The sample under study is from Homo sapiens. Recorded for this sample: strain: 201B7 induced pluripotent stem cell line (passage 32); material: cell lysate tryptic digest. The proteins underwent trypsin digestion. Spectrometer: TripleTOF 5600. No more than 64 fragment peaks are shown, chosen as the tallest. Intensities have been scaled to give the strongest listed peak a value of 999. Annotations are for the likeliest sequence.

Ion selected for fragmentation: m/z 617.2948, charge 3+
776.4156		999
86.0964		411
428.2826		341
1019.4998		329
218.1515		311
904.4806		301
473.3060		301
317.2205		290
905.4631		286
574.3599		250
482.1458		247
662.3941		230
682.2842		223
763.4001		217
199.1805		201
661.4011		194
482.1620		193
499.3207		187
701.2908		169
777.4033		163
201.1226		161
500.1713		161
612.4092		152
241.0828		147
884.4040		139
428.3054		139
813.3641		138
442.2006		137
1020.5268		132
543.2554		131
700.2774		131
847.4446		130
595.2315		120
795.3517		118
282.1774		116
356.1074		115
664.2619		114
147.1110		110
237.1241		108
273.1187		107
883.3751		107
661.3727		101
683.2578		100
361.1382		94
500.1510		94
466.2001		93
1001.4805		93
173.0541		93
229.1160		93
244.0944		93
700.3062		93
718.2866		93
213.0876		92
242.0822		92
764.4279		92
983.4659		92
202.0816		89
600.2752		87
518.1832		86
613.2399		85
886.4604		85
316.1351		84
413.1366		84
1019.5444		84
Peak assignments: y1 +K 147.1110, y2 +A 218.1515, y3 +V 317.2205, y5 +GV 473.3060, y6 +T 574.3599, y7 +S 661.4011, y8 +D 776.4156, y9 +A 847.4446, y10 +G 904.4806, y11 +D 1019.4998, b5 518.1832, b7 +LS 718.2866, y2-NH3 201.1226, y10-H2O 886.4604, y11-H2O 1001.4805, b2-H2O 241.0828, b3-H2O 356.1074, b4-H2O 413.1366, b5-H2O 500.1713, b6-H2O 613.2399, b7-H2O 700.2774, b8-H2O 813.3641, int(DGA) 244.0944, int(DSTG) 361.1382, imm L/I 86.0964
Candidates:
  EEDGSLSLDGADSTGVVAK (0.99)
Mods: none | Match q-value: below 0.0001 | Species: Homo sapiens | Observed mass: 1848.863 Da